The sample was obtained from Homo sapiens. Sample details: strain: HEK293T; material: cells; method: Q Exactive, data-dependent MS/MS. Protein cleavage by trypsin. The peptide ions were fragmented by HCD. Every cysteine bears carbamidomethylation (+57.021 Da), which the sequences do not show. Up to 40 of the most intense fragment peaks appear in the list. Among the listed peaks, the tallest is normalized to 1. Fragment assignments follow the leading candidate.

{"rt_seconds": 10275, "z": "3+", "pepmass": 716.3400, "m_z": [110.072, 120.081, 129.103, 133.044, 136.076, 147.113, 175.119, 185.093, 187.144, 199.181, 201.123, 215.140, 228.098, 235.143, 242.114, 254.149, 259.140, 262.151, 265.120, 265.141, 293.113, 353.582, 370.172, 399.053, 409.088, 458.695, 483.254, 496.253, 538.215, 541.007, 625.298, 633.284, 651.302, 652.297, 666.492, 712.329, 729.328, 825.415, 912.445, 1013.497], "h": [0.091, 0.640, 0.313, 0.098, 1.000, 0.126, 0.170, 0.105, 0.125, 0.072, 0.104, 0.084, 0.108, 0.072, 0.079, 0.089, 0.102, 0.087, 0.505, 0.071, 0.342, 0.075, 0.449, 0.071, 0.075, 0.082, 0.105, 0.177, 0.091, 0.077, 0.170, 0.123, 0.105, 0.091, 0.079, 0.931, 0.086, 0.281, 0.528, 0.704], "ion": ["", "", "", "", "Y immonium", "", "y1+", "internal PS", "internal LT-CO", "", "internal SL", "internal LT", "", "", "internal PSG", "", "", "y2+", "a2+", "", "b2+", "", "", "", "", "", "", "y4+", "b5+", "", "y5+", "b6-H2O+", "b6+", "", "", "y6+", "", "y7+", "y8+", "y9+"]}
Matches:
#1 YESSALPSGQ[Deamidated]LTSLSEYASR: 65%
#2 YESSALPSGQLTSLSEYASR via the M+1 peak: 20%
Deamidation and a 13C precursor both add about 1 Da.
Precursor neutral mass: 2145.998 Da